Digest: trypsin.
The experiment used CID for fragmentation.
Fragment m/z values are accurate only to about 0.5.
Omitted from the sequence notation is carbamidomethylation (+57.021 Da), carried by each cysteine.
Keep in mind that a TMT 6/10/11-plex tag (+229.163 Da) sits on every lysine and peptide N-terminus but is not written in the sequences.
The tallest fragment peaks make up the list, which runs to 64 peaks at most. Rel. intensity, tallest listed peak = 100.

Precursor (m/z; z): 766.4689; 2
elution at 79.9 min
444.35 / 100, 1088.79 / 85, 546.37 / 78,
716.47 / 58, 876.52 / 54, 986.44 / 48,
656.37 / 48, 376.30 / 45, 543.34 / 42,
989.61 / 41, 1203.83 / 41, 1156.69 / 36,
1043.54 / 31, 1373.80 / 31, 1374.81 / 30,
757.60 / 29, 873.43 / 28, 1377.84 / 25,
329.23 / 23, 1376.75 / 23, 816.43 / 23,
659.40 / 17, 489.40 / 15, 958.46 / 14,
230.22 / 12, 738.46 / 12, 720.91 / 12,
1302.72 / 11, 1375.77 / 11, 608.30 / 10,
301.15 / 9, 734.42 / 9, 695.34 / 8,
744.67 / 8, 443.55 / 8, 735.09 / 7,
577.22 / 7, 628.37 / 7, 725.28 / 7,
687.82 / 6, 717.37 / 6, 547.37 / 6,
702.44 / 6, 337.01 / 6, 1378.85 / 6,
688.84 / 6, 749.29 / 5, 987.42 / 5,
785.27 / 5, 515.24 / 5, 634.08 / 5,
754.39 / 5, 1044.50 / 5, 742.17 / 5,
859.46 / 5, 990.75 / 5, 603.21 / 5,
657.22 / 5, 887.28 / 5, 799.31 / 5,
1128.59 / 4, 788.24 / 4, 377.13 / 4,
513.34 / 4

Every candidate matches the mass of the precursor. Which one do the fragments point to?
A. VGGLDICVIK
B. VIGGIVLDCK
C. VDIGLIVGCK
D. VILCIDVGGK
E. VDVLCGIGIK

Option E.

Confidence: 0.99
Fragment annotation: 301.15 a_1 | 329.23 b_1 | 376.30 y_1 | 377.13 y_1+i | 444.35 b_2 | 489.40 y_2 | 515.24 a_3 | 543.34 b_3 | 546.37 y_3 | 547.37 y_3+i | 628.37 a_4 | 656.37 b_4 | 657.22 b_4+i | 659.40 y_4 | 716.47 y_5 | 717.37 y_5+i | 757.60 parent-H2O^2 | 816.43 b_5 | 859.46 y_6-NH3 | 873.43 b_6 | 876.52 y_6 | 958.46 a_7 | 986.44 b_7 | 987.42 b_7+i | 989.61 y_7 | 990.75 y_7+i | 1043.54 b_8 | 1044.50 b_8+i | 1088.79 y_8 | 1128.59 a_9 | 1156.69 b_9 | 1203.83 y_9